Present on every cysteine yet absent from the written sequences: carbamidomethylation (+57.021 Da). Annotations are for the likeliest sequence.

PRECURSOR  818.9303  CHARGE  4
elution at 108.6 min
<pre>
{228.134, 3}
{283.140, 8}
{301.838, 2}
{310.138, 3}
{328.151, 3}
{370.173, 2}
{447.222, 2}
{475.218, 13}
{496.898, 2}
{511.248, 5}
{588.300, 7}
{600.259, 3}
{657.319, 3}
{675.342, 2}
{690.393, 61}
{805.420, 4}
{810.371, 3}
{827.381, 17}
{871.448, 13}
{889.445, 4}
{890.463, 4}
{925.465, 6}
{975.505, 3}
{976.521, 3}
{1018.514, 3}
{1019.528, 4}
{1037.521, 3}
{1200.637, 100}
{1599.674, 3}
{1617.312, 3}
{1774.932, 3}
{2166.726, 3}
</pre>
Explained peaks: 690.393 is y6+, 805.420 is y7+ +D, 1200.637 is y12+, 328.151 is b3+ +PTE, 475.218 is b4+ +F, 588.300 is b5+ +I, 310.138 is b3-H2O+, 657.319 is b6-H2O+, 871.448 is b8-H2O+, 447.222 is a4+, 228.134 is internal LN, 283.140 is internal PNA, 370.173 is internal PNAS, 511.248 is internal PGAGID, 600.259 is internal PNASTE
Shortlist:
1. PTEFISLTFPNASTELNPIPGAGIDPAYLAR | uncertain
Measured neutral mass: 3271.692 Da

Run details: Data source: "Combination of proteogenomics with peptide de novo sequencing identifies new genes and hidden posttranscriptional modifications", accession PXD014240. Sample source (organism): Sordaria macrospora. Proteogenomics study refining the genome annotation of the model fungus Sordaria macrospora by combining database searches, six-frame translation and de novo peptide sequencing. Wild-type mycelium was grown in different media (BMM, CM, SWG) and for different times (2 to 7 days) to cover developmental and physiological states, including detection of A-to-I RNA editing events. Sample conditions: strain: R19027 (wild type); genotype: wild type; genome: PRJNA391581; material: mycelium; time: 7 days; medium: BMM liquid medium; method: trypsin digestion, pH 8. The sample was digested using trypsin.